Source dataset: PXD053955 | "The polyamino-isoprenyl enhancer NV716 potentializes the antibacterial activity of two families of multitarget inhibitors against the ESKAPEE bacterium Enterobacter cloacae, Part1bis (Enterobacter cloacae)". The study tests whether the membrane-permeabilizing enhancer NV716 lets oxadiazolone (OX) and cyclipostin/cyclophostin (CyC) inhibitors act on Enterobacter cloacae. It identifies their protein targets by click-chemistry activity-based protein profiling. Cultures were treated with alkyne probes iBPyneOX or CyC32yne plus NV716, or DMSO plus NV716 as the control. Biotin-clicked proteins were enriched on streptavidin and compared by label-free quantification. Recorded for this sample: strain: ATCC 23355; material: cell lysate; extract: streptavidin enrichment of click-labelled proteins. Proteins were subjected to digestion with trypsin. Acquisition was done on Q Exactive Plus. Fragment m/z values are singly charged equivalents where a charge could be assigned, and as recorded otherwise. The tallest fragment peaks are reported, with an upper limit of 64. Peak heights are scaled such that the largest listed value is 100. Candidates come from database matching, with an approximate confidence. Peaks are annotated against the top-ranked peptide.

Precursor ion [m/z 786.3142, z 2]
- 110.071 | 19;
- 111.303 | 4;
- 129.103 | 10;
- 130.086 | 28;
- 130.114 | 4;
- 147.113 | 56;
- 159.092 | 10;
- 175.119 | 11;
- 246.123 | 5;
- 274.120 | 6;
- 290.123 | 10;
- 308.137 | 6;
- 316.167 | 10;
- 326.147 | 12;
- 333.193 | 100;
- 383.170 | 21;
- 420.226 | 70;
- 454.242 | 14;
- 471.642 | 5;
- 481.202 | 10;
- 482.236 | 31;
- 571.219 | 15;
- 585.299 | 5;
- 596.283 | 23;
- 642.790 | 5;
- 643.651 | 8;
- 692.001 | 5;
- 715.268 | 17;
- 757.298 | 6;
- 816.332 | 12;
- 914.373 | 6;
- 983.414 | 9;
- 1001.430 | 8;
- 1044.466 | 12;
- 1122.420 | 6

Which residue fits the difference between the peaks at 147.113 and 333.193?
The distance between the peaks is 186.080, which fits the residue mass of tryptophan (W), 186.079.

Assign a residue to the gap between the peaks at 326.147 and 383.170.
Observed 57.023, residue mass 57.021, matched to glycine (G).

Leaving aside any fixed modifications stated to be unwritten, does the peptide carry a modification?
Yes, report carbamidomethylation on C7 and trioxidation on C11.

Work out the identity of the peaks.
147.113 is y1; 333.193 is y2; 420.226 is y3; 571.219 is y4; 715.268 is y6; 816.332 is y7; 326.147 is b3; 383.170 is b4; 482.236 is b5; 596.283 is b6; 914.373 is b9; 129.103 is y1-H2O; 130.086 is y1-NH3; 316.167 is y2-NH3; 308.137 is b3-H2O; 983.414 is b10-H2O; 454.242 is a5; 246.123 is internal-SW-CO; 274.120 is internal-SW; 110.071 is imm H; 159.092 is imm W

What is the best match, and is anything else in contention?
STHGVNC[Carbamidomethyl]TGSC[Trioxidation]SWK (90%)